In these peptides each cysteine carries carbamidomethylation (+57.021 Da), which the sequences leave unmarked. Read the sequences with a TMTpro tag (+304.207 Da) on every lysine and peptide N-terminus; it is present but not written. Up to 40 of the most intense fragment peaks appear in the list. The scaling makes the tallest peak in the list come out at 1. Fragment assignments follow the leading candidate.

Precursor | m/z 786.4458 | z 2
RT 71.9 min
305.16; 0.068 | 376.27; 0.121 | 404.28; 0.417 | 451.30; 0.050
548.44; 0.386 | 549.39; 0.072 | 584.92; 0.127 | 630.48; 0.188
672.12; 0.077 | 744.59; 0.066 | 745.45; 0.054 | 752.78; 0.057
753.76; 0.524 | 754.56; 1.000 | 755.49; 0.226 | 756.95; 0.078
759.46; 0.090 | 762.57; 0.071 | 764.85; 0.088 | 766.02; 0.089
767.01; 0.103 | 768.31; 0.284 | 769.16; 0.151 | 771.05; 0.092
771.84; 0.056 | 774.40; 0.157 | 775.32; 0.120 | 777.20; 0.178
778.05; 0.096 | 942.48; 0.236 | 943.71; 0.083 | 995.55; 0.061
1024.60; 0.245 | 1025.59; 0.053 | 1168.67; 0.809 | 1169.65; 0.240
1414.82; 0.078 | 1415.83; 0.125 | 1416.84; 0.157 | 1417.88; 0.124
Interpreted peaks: 376.27 = a(1), 404.28 = b(1), 451.30 = y(1), 548.44 = y(2), 549.39 = y(2) iso1, 584.92 = y(7)++, 630.48 = b(3), 942.48 = y(5), 1024.60 = b(6), 1025.59 = b(6) iso1, 1168.67 = y(7), 1169.65 = y(7) iso1
Top candidate: VPEPCHPK (confidence 90%)
Calculated mass: 1570.8787 Da | Precursor error: -1.0 ppm | Matched intensity: 40% | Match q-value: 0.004 | Stretches of unproven order: P2-E3, P4-H6

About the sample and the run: The sample under study is from Homo sapiens. Proximity labeling screen to identify signaling partners of the G protein alpha subunit Galphaq in HEK293A cells using TurboID fused to wild-type or constitutively active (Q209L) Galphaq, with a plasma membrane-targeted TurboID-CaaX as a non-specific control, each in triplicate. Biotinylated proteins were captured by streptavidin and quantified by TMT10plex multiplexed LC-MS/MS. Sample conditions: strain: HEK293A; material: cells; extract: streptavidin pulldown of biotinylated proteins; multiplexed conditions: Galphaq(Q209L)-TurboID, Galphaq(wild type)-TurboID, TurboID-CaaX control. The enzyme used for digestion was trypsin. Fragmentation: CID; instrument: Orbitrap Fusion. Low-resolution MS/MS; allow 0.5 m/z on fragment masses.